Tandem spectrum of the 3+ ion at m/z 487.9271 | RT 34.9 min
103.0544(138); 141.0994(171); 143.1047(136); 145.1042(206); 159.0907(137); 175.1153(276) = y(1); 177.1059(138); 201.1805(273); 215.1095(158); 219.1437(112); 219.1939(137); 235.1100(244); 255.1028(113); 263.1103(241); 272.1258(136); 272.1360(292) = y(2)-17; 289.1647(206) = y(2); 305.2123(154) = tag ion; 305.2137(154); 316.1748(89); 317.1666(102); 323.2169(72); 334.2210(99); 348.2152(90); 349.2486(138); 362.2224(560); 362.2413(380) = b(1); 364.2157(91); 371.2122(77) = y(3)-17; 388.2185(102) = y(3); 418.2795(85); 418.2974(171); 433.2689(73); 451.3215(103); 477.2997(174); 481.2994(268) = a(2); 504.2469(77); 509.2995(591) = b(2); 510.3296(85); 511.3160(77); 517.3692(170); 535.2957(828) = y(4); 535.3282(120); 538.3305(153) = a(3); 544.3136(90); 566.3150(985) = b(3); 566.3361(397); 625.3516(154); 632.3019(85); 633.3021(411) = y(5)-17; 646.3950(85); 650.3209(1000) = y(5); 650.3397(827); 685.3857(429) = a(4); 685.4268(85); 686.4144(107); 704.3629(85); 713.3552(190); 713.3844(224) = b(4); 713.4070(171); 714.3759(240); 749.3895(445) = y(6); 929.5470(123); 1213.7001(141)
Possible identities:
* (itraq8)-GFGFVN(deam)FVNR: 0.99
Mods: an iTRAQ 8-plex tag on the N-terminus and deamidation on N6 | Chemical formula: C62[13C]7H100N17[15N]O17 | Theoretical neutral mass: 1460.7719 Da | Precursor error: -8.5 ppm | Explained intensity: 47% | Cleavages seen: 9 of 9 | Precursor neutral mass: 1460.759 Da | Order taken from the database: none

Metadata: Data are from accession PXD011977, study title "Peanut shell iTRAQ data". Species sampled: Arachis hypogaea. The sample: run type: fraction series; material: shell; extract: high-pH reversed-phase peptide fraction; itraq channels: mixed treatment conditions. Digestion enzyme: trypsin. MS instrument: TripleTOF 5600.